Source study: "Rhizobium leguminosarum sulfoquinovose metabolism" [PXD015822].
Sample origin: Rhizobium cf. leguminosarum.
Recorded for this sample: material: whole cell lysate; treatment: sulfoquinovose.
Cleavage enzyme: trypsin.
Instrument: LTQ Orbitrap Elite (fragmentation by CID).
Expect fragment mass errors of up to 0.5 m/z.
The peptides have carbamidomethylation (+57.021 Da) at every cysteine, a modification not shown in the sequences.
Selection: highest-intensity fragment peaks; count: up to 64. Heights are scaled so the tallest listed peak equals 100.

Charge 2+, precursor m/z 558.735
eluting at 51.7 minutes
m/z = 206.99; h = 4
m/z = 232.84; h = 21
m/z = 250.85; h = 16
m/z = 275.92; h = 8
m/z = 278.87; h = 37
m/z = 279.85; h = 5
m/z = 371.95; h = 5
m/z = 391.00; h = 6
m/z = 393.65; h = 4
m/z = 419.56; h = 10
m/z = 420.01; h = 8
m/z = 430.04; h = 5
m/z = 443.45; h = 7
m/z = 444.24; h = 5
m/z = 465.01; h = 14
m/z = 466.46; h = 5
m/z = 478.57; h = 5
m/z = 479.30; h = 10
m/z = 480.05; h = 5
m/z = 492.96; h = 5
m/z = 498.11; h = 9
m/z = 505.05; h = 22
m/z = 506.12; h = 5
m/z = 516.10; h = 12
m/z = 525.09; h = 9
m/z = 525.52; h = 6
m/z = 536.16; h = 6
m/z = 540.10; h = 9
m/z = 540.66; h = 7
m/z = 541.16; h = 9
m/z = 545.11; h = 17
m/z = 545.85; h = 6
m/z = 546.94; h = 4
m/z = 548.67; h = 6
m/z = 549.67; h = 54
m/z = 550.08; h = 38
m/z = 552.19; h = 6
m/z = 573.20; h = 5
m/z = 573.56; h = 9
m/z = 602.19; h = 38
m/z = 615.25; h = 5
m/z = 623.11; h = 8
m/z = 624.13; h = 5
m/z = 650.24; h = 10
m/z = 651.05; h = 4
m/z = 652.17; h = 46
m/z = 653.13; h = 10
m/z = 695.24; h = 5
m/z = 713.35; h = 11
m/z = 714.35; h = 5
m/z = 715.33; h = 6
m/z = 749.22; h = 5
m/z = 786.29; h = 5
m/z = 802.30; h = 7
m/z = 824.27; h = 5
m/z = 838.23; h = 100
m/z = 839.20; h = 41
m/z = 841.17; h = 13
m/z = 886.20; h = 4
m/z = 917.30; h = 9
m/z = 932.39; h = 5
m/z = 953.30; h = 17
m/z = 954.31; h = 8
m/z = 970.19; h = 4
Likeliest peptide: YDWFNDEK, 99%
Calculated monoisotopic mass: 1115.4560 Da
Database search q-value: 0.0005
Observed mass: 1115.455 Da
Stretches of unproven order: none
Peak labels: 250.85 = a2; 275.92 = y2; 278.87 = b2; 391.00 = y3; 419.56 = y6^2; 465.01 = b3; 505.05 = y4; 506.12 = y4+i; 549.67 = precursor-H2O^2; 652.17 = y5; 653.13 = y5+i; 838.23 = y6; 839.20 = y6+i; 841.17 = b6; 953.30 = y7; 954.31 = y7+i; 970.19 = b7